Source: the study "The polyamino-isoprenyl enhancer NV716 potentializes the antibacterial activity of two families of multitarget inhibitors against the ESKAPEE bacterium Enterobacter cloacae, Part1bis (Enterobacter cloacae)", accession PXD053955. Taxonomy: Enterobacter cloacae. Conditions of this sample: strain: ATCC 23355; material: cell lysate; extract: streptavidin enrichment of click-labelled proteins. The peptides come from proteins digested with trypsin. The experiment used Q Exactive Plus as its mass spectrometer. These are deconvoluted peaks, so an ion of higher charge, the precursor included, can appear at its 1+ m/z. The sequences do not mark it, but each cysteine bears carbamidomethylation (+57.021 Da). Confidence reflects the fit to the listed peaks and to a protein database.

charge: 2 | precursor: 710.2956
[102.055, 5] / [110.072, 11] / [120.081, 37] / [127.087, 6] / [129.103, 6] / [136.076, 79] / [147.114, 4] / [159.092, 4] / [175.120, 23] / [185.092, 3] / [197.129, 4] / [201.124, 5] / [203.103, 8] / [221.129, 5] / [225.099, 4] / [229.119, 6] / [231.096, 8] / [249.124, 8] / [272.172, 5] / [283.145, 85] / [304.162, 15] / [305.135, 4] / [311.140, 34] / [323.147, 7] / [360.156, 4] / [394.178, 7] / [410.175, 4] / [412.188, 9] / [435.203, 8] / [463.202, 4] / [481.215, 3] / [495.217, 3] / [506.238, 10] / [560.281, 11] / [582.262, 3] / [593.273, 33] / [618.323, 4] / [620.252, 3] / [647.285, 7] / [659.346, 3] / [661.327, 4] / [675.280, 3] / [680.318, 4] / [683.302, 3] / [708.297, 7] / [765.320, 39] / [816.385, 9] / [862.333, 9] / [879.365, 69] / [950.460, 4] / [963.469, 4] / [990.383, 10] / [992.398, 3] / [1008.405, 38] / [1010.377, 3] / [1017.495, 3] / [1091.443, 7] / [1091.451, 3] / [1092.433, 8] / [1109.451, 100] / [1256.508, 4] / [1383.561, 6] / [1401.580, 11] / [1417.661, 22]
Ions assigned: y1 +R (175.12) | y2 +E (304.16) | y3 +M (435.20) | y4 +A (506.24) | y5 +S (593.27) | y6 +D (708.30) | y7 +G (765.32) | y8 +N (879.37) | y9 +E (1008.41) | y10 +T (1109.45) | b2 +YF (311.14) | b3 +T (412.19) | y8-NH3 (862.33) | y10-H2O (1091.44) | y10-NH3 (1092.43) | y11-NH3(2+) (620.25) | b3-H2O (394.18) | a2 (283.15) | internal TE-CO (203.10) | internal FT-CO (221.13) | internal TE (231.10) | internal FT (249.12) | immonium E (102.06) | immonium F (120.08) | immonium Y (136.08)
Top candidate: YFTENGDSAMER (prob. 99%)
Modifications: none | Chemical formula: C59H86N16O23S | Monoisotopic mass: 1418.5772 Da | Precursor mass error: -0.4 ppm | Explained intensity: 76% | Bond coverage: 10 of 11 | Protein match: Poly(A) polymerase I (pcnB, A0A7H8UKW4) | Protein positions: 291-302 | Protein's organism: Enterobacter cloacae | Neutral mass: 1418.577 Da | Stretches of unproven order: Y1-F2